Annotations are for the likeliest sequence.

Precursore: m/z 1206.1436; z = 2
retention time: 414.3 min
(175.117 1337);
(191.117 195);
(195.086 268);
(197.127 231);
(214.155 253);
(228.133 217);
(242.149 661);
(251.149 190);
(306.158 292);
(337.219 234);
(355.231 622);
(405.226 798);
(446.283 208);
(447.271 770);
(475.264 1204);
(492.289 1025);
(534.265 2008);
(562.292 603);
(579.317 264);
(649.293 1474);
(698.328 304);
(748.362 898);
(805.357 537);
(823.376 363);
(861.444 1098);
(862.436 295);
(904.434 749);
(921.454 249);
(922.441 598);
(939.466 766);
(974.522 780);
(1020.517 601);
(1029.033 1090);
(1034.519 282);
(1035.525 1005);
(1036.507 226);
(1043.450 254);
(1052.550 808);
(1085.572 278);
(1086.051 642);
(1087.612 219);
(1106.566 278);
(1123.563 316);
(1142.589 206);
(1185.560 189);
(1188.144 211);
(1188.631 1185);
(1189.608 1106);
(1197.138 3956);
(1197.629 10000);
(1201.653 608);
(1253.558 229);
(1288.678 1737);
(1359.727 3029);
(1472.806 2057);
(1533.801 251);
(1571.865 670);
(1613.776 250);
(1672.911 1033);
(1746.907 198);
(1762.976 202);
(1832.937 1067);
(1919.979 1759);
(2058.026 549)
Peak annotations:
175.12,y(1)
214.16,a(2)
228.13,int(NL)
242.15,b(2)
251.15,int(LH)
306.16,y(2)
337.22,b(3)-H2O
355.23,b(3)
405.23,y(3)
475.26,b(4)-NH3
492.29,b(4)
534.27,y(4)
562.29,b(10)(2+)
579.32,b(5)
649.29,y(5)
748.36,y(6)
823.38,b(7)-NH3
861.44,y(7)
921.45,b(8)-H2O
922.44,b(8)-NH3
939.47,b(8)
974.52,y(8)
1020.52,y(18)-NH3(2+)
1029.03,y(18)(2+)
1035.53,b(9)-NH3
1052.55,b(9)
1085.57,y(19)(2+)
1087.61,y(9)
1106.57,b(10)-NH3
1197.14,p-H2O(2+)
1197.63,p-NH3(2+)
1201.65,y(10)
1288.68,y(11)
1359.73,y(12)
1472.81,y(13)
1533.80,b(14)-NH3
1571.87,y(14)
1672.91,y(15)
1762.98,b(16)
1832.94,y(16)
1919.98,y(17)
Peptide call: QLLHSC(+57.02)TVIASNLLLVDEVMR
Conf.: 99%
Also possible: -
PTMs: carbamidomethylation on C6
Molecular formula: C104H179N29O32S2
Explained intensity: 83%
Bonds covered: 19 of 20
Order not fixed by the main ion series: Q1-L2

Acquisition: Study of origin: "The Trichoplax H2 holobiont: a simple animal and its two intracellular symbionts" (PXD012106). The sample derives from Trichoplax sp. H2. Conditions of this sample: material: whole animals. The enzyme used for digestion was trypsin. The peptide ions were fragmented by HCD; the mass spectrometer was Q Exactive.